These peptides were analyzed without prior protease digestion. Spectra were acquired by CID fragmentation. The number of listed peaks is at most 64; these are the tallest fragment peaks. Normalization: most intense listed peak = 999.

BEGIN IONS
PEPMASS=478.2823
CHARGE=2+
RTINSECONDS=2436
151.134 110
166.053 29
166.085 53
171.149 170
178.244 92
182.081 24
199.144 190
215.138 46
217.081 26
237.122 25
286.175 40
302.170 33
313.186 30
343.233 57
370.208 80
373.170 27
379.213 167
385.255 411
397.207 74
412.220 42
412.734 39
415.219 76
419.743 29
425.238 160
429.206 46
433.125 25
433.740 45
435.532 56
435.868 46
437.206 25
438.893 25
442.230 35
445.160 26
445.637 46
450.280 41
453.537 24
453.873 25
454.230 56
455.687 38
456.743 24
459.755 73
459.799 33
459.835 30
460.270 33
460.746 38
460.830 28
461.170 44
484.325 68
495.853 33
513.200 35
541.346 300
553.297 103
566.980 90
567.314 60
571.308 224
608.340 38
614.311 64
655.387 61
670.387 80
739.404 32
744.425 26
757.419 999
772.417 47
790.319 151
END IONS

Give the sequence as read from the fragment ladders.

For the precursor at m/z 478.2823 in charge state 2+, the neutral mass is 954.550 Da.

y ions, from the C-terminus, starting at water plus a proton (19.018):
y? 385.255: +366.237 = a stretch that the mass alone does not identify
y? 484.325: +99.070 = V
y? 541.346: +57.021 = G
y? 670.387: +129.041 = E
y? 757.419: +87.032 = S
From the final y ion to the full peptide (MH+): 198.14 = perhaps V + V

b series, read from the N-terminus, starting from a proton (1.007):
b2 199.144: +198.137 = perhaps V + V
b3 286.175: +87.031 = S
b4 415.219: +129.044 = E
b? 571.308: +156.089 = a gap that fits R, or G + V (order open)
Remaining mass between the last b ion and MH+ - H2O: 366.24 = a stretch that the mass alone does not identify

So far the sequence reads [198.137]SEGV[366.237], with masses in place of the unread parts.

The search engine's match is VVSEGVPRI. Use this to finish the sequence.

198.137: VV, 198.137 by calculation
366.237: PRI, 366.238 by calculation
Its calculated mass is 954.550 Da, and the precursor gives 954.550.

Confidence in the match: high
Fragment assignments: 385.255 [y3], 484.325 [y4], 541.346 [y5], 670.387 [y6], 757.419 [y7], 379.213 [y7++], 199.144 [b2], 286.175 [b3], 415.219 [b4], 571.308 [b6], 412.734 [b8++], 739.404 [y7-H2O], 370.208 [y7-H2O++], 419.743 [y8-H2O++], 397.207 [b4-H2O], 454.230 [b5-H2O], 553.297 [b6-H2O], 171.149 [a2], 217.081 [int SE], 373.170 [int VSEG]